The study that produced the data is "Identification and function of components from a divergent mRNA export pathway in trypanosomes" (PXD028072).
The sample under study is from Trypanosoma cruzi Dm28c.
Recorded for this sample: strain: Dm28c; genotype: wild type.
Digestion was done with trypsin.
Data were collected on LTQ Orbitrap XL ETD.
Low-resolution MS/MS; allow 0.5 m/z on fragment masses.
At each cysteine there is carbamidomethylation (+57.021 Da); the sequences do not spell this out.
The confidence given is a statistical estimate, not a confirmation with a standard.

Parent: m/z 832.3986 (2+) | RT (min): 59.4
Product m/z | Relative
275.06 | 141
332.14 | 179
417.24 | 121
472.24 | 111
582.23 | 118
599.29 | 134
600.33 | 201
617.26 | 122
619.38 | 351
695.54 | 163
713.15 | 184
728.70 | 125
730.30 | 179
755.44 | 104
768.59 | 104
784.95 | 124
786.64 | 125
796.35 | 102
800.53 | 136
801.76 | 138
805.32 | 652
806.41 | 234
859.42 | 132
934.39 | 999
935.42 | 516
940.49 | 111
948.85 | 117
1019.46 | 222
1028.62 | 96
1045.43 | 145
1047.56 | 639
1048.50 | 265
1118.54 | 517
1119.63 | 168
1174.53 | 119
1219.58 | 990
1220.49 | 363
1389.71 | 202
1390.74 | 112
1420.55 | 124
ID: NCGITAIEWFNNPK, very strong, 99%
PTMs: only the fixed ones; Elemental formula: C74H110N20O22S; Monoisotopic mass: 1662.7824 Da; Precursor mass error: +0.1 ppm; Explained intensity: 81%; Bonds covered: 10 of 13; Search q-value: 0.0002; Source protein: Leucine-rich repeat protein (TCDM_06270, V5BCB6); Residues: 282-295; Protein's organism: Trypanosoma cruzi; Precursor neutral mass: 1662.783 Da; Residues the ladder does not order: N1-C2, P13-K14
Fragment assignments: 472.24: y4, 619.38: y5, 805.32: y6, 934.39: y7, 1047.56: y8, 1118.54: y9, 1219.58: y10, 1389.71: y12, 695.54: y12^2, 275.06: b2, 332.14: b3, 617.26: b6, 730.30: b7, 859.42: b8, 1045.43: b9, 1420.55: b12, 599.29: b6-H2O, 600.33: b6-NH3, 1174.53: b10-H2O, 417.24: a4, 806.41: y6 M+1, 935.42: y7 M+1, 1048.50: y8 M+1, 1119.63: y9 M+1, 1220.49: y10 M+1, 1390.74: y12 M+1